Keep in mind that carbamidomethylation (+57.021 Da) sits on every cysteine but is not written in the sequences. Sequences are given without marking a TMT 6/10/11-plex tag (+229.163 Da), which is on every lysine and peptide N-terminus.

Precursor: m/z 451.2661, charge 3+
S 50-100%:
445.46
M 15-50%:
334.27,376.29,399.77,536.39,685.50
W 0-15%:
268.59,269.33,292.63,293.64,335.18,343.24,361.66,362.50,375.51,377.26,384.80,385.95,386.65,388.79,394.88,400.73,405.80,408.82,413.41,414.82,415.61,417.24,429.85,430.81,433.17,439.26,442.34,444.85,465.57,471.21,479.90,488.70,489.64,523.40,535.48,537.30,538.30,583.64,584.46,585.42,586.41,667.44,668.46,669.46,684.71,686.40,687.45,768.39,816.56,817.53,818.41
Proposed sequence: QILTMCK
ID confidence: confident
Could also be: nothing close
Modified residues: only the fixed ones | Intensity explained: 80% | Cleavages seen: 4 of 6 | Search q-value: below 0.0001 | Protein: Ankycorbin (RAI14, Q9P0K7) | Residues: 968-974 | Protein's organism: Homo sapiens | Neutral mass: 1350.776 Da | Order taken from the database: Q1-L3
Annotated peaks: 268.59 is y2++, 334.27 is y3++ or b4-H2O++, 343.24 is b4++, 376.29 is y1+, 377.26 is y1+ isotope, 384.80 is y4++, 399.77 is b5-H2O++, 408.82 is b5++, 445.46 is parent-H2O+++, 479.90 is b6-H2O++, 488.70 is b6++ or y6-H2O++, 536.39 is y2+, 537.30 is y2+ isotope, 584.46 is b3+, 585.42 is b3+ isotope, 667.44 is y3+, 685.50 is b4+, 686.40 is b4+ isotope, 768.39 is y4+, 816.56 is b5+, 817.53 is b5+ isotope

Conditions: Material from Homo sapiens was analysed. For digestion, trypsin was used. The peptide ions were fragmented by CID; the mass spectrometer was Orbitrap Fusion. The fragment scans are low resolution (about ±0.5 m/z).